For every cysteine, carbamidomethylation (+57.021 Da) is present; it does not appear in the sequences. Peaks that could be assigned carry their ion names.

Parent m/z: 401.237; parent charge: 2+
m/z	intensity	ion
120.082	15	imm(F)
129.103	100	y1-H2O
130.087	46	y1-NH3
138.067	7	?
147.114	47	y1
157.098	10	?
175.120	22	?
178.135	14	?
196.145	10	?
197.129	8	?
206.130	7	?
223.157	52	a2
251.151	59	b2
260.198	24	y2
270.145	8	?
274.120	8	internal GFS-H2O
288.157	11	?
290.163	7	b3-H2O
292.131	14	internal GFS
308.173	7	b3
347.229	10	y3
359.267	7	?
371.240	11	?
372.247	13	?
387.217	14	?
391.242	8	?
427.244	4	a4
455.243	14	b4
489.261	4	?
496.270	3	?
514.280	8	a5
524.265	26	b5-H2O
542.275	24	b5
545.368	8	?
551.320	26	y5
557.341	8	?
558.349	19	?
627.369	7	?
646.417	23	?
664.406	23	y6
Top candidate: HLGFSIK
How sure: very high, 99%
Elemental formula: C38H60N10O9; Explained intensity: 70%; Backbone bonds with an ion: 6 of 6; Protein match: Imidazole glycerol phosphate synthase hisHF, chloroplastic (HISN4, Q9SZ30); Residues the ladder does not order: none

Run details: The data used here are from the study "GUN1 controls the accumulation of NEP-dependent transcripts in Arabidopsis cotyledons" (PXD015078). The specimen is from Arabidopsis thaliana. enzyme=trypsin. Instrument for these spectra: Q Exactive.